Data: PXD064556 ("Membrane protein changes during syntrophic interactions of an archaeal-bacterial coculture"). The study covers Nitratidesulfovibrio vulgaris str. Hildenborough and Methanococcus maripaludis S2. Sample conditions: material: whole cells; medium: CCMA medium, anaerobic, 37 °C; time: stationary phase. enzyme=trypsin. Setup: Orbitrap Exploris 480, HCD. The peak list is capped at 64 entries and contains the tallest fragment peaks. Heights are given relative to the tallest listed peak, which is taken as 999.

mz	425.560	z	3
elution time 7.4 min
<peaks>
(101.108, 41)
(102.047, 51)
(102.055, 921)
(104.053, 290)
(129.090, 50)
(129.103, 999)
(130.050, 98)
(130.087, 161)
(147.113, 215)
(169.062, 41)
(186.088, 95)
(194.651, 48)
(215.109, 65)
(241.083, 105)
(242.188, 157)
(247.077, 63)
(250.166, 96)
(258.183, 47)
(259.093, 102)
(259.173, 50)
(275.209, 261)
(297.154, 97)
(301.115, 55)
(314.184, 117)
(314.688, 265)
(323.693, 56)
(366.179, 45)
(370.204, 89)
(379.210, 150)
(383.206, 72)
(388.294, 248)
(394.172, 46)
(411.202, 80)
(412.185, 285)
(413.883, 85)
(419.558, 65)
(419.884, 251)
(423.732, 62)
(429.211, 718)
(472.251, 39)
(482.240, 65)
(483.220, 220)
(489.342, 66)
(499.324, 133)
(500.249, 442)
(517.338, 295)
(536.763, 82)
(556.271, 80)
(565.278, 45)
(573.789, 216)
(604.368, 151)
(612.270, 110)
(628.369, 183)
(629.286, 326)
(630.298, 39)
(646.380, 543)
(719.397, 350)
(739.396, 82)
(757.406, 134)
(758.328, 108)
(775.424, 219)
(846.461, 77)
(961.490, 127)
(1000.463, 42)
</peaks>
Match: KGQDAEEELKK
Estimated probability: 0.99
Modified residues: none
Chemical formula: C53H91N15O21
Calculated monoisotopic mass: 1273.6514 Da
Backbone bonds with an ion: 9 of 10
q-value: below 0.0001
Species: Nitratidesulfovibrio vulgaris
Observed mass: 1273.658 Da
Order not fixed by the main ion series: G2-Q3
Ions assigned:
* 147.11 = y1
* 275.21 = y2
* 388.29 = y3
* 194.65 = y3^2
* 517.34 = y4
* 259.17 = y4^2
* 646.38 = y5
* 323.69 = y5^2
* 775.42 = y6
* 846.46 = y7
* 423.73 = y7^2
* 961.49 = y8
* 573.79 = y10^2
* 314.18 = b3
* 429.21 = b4
* 215.11 = b4^2
* 500.25 = b5
* 629.29 = b6
* 758.33 = b7
* 1000.46 = b9
* 129.10 = y1-H2O
* 130.09 = y1-NH3
* 258.18 = y2-NH3
* 499.32 = y4-H2O
* 250.17 = y4-H2O^2
* 628.37 = y5-H2O
* 314.69 = y5-H2O^2
* 757.41 = y6-H2O
* 379.21 = y6-H2O^2
* 536.76 = y9-NH3^2
* 565.28 = y10-NH3^2
* 297.15 = b3-NH3
* 411.20 = b4-H2O
* 412.19 = b4-NH3
* 482.24 = b5-H2O
* 483.22 = b5-NH3
* 612.27 = b6-NH3
* 556.27 = b10-NH3^2
* 101.11 = a1
* 472.25 = a5
* 419.56 = precursor-H2O^3
* 419.88 = precursor-NH3^3
* 186.09 = internal GQ
* 241.08 = internal EE-H2O
* 242.19 = internal LK
* 259.09 = internal EE
* 301.12 = internal GQD
* 102.06 = imm E